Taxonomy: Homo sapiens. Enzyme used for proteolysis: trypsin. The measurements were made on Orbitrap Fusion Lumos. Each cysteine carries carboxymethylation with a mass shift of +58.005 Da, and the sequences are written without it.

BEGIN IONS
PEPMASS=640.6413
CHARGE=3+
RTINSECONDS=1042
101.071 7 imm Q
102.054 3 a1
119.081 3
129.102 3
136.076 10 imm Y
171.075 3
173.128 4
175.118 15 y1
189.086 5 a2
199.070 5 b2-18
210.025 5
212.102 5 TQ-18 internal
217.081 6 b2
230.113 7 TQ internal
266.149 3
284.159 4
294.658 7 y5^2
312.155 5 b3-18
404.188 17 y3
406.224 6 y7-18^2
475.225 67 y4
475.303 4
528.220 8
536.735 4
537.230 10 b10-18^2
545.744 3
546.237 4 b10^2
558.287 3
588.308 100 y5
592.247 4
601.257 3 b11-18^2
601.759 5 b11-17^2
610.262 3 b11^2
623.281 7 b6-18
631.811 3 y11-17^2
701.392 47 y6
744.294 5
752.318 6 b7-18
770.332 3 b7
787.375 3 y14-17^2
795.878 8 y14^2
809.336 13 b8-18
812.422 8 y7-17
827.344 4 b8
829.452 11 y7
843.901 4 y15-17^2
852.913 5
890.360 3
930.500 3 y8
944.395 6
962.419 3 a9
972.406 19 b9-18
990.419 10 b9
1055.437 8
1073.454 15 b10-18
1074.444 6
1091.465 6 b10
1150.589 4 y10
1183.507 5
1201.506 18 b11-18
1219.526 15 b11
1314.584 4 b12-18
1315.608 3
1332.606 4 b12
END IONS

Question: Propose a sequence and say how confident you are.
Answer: {"ESISSHEGYTQIIANDR": "confident, 99%"}

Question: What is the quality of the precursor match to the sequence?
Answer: Calculated m/z: 640.6413; error: 0.0 ppm.

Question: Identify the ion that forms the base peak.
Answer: You are looking at y5 at m/z 588.308, which corresponds to the last 5 residues (IANDR), charge 1+.

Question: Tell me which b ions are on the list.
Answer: b2, b7, b8, b9, b10, b11 and b12.